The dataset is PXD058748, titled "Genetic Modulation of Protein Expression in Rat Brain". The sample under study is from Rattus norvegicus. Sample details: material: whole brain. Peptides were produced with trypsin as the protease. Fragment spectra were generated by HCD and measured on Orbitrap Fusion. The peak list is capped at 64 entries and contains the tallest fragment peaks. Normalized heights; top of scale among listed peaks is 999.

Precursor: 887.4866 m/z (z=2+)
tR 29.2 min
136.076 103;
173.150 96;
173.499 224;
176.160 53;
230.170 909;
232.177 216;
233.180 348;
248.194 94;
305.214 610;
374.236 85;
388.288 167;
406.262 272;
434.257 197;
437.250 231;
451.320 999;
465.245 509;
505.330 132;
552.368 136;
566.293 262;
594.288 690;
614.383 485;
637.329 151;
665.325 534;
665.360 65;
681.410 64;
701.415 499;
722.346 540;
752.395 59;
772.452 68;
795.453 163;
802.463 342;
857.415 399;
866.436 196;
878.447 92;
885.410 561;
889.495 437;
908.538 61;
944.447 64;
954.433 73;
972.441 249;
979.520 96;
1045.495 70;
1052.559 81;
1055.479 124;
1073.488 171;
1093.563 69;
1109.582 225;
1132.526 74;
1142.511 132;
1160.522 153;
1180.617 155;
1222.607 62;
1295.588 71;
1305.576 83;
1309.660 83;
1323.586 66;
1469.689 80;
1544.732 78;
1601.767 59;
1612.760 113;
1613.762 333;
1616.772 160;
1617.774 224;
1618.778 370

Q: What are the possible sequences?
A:
- [TMTpro]-TVC[Carbamidomethyl]SNINETK[TMTpro], almost certain, 99%

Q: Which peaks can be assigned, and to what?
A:
ion	m/z
cleaved tag	305.214
b1	406.262
y1	451.320
b2	505.330
y2	552.368
b3	665.360
y3	681.410
b4	752.395
y4	795.453
b5	866.436
y5	908.538
b6	979.520
b7	1093.563
b8	1222.607